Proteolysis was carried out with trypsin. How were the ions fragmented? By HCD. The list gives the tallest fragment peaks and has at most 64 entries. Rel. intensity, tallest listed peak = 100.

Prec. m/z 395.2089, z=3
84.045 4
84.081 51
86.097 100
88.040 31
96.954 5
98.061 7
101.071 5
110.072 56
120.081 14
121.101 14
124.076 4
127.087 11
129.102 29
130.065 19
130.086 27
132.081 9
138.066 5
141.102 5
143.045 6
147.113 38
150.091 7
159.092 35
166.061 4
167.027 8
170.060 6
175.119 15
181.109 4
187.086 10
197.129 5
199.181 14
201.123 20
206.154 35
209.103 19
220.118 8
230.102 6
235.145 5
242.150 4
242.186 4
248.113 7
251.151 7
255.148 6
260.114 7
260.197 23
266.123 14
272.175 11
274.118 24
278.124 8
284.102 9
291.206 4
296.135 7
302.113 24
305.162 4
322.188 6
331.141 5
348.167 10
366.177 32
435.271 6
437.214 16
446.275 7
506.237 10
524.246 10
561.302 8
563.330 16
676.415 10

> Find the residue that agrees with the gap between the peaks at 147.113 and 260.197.
Between the peaks lies a gap of 113.084, matching leucine or isoleucine (L/I), for which the residue mass is 113.084.

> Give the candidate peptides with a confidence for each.
DIHASVDWLK
Confidence: secure

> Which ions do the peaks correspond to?
immonium K-NH3 (84.081); immonium L/I (86.097); a(1)+ (88.040); immonium H (110.072); y(1)-H2O+ (129.102); y(1)-NH3+ (130.086); y(1)+ (147.113); immonium W (159.092); internal HA-CO (181.109); a(2)+ (201.123); internal HA (209.103); y(2)-H2O+ (242.186); internal IH (251.151); y(2)+ (260.197); internal DW-CO (274.118); internal HAS-H2O (278.124); internal HAS (296.135); internal DW (302.113); internal IHA (322.188); b(3)-H2O+ (348.167); b(3)+ (366.177); b(4)+ (437.214); y(3)+ (446.275); b(5)-H2O+ (506.237); b(5)+ (524.246); y(4)+ (561.302)

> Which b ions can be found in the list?
b3, b4 and b5.

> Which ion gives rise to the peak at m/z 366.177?
The m/z 366.177 peak is b(3)+, meaning the first 3 residues (DIH), charge 1+.